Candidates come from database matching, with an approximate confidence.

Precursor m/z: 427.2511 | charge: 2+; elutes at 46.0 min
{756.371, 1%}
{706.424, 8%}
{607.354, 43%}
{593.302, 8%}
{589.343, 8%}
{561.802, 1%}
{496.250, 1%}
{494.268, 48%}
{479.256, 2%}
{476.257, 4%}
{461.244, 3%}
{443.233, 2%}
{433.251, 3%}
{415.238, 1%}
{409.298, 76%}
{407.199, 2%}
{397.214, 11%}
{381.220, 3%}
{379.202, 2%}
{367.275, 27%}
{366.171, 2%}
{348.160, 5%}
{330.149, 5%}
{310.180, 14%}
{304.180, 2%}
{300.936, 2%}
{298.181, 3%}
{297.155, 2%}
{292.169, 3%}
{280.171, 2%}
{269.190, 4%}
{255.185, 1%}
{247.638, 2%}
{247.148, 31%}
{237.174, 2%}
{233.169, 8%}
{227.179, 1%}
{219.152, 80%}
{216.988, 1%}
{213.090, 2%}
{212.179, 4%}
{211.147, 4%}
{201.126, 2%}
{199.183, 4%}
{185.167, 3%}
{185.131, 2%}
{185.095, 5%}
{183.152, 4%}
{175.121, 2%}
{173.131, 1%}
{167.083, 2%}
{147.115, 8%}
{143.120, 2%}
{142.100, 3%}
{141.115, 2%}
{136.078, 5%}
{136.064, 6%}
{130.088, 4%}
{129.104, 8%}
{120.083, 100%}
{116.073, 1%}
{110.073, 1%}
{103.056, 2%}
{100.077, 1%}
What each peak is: 120.083 is imm(F), 129.104 is y1-H2O, 130.088 is y1-NH3, 136.078 is imm(Y), 147.115 is y1, 167.083 is internal PS-H2O, 183.152 is internal LP-CO, 185.095 is internal PS, 211.147 is internal LP, 219.152 is a2, 247.148 is b2, 247.638 is y4++, 280.171 is internal LPS-H2O, 292.169 is y2-H2O, 298.181 is internal LPS, 304.180 is y5++, 310.180 is y2, 330.149 is internal PSY-H2O, 348.160 is internal PSY, 379.202 is y3-H2O, 397.214 is y3, 461.244 is internal LPSY, 476.257 is y4-H2O, 494.268 is y4, 589.343 is y5-H2O, 607.354 is y5, 706.424 is y6
Candidate: FVLPSYK
Confidence: 99%
Modified residues: none
Formula: C43H64N8O10
Error: +15.3 ppm
Backbone bonds with an ion: 6 of 6
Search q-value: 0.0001
Neutral mass: 852.488 Da

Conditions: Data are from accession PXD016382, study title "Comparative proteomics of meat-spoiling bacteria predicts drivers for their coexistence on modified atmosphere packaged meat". Conditions of this sample: material: bacterial cells; medium: meat simulation medium; time: exponential growth phase. The protein sample was treated with trypsin for digestion. The instrument in this experiment was Q Exactive HF-X; ions were fragmented by HCD.